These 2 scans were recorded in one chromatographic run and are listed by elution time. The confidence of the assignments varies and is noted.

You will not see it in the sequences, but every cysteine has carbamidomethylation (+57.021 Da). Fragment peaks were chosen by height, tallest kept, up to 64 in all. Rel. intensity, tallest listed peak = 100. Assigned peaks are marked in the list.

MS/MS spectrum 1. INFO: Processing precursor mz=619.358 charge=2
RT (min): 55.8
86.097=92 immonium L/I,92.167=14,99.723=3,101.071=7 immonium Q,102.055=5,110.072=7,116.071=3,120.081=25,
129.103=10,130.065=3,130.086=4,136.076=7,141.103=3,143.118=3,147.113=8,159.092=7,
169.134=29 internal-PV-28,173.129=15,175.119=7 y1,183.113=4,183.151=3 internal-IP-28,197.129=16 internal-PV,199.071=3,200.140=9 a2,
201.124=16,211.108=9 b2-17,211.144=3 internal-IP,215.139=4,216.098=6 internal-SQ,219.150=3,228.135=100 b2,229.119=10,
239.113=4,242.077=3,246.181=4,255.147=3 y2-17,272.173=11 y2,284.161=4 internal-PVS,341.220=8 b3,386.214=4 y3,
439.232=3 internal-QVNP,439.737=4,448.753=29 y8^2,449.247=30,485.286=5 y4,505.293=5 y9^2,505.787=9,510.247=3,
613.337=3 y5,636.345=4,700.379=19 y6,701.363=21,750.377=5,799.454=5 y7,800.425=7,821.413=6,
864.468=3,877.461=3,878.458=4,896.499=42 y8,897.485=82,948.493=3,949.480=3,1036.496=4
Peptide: LNIPVSQVNPR isolated at M+1
ID confidence: good, 90%
Other possibilities: none found
PTMs: none

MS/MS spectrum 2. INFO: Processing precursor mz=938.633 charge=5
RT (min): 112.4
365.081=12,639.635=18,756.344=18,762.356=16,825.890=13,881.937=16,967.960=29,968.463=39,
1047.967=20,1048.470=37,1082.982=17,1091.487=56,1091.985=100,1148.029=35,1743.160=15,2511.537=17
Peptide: no peptide assigned

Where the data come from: Sample: Mus musculus. Sample conditions: material: brain tryptic digest; dose: 100 ng peptide injected. The peptides come from proteins digested with trypsin. Instrument: Q Exactive, HCD.